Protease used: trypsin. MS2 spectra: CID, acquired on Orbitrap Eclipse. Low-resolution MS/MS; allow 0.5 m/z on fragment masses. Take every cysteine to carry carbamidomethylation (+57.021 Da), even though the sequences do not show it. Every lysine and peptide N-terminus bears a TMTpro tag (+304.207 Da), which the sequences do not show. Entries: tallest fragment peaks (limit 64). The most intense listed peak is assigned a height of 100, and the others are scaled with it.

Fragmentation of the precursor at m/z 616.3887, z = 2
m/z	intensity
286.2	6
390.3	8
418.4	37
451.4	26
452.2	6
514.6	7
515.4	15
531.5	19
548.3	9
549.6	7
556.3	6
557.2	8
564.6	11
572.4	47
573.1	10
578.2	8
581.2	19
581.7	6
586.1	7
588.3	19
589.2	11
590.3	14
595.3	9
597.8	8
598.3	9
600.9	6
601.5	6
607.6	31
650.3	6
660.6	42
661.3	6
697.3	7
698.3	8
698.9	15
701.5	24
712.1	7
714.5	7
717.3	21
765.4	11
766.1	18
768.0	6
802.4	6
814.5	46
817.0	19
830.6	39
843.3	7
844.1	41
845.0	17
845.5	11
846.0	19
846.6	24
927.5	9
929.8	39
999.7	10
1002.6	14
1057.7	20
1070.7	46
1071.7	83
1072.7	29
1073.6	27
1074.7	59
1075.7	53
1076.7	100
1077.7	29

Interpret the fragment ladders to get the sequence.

For precursor m/z 616.3887 and charge 2+: neutral mass 1230.763 Da.

From the C-terminus, the y series, with water plus one proton (19.018) as its origin:
y 515.4: +496.4 = residues left unassigned
y 572.4: +57.0 = G
y 701.5: +129.1 = E
y 814.5: +113.0 = L/I
Subtracting the last y ion from MH+: 417.3 = L/I with the terminal +304.21

The b-ion series, read from the N-terminus, with a start of 1.007 (one proton):
b1 418.4: +417.4 = L/I with the terminal +304.21
b2 531.5: +113.1 = L/I
b3 660.6: +129.1 = E
b5 830.6: +170.0 = a mass that would fit A + V, or G + L/I
b6 929.8: +99.2 = V
b7 1057.7: +127.9 = Q
Whole peptide (MH+, less water) minus the last b ion: 156.1 = R

Joining the ladders at b 830.6 and y 515.4: 113.2 = L/I

The peptide LLEGIVQR is the match, with a theoretical mass of 1230.762 Da. Telling L from I takes more than these masses.

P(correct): 99%
Peak annotations: {"y5": 572.4, "y7": 814.5, "b3": 660.6, "b6": 929.8, "b5": 830.6, "b1": 418.4, "parent-H2O(2+)": 607.6, "y6": 701.5, "b7": 1057.7, "b2": 531.5, "y4": 515.4, "a1": 390.3, "y2-NH3": 286.2}